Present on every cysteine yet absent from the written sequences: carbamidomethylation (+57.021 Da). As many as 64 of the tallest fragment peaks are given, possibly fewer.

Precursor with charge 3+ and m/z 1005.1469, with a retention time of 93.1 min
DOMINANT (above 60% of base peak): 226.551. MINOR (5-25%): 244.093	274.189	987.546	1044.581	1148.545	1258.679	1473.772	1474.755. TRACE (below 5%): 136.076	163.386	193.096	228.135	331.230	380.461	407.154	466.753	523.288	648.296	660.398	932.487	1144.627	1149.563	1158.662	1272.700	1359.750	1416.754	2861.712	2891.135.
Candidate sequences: {"NEYQLVNVDDGFLNLMTADGTAKDDVR": "60%", "something else": "40%"}
Marked peaks: 274.19 (y2), 244.09 (b2), 1148.55 (y11), 136.08 (imm Y), 407.15 (b3), 648.30 (b5)
Likely also present: GYTGKPINTIVNIGIGGSDLGPVMVTEALK/3 at m/z 1005.55, with 331.23 (y3), 987.55 (y9), 1144.63 (b11), 1258.68 (b12)

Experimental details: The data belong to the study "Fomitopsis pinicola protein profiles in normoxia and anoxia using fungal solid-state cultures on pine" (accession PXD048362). Origin (species): Fomitopsis pinicola. Proteins were cut into peptides with trypsin. Which instrument? Orbitrap Exploris 480.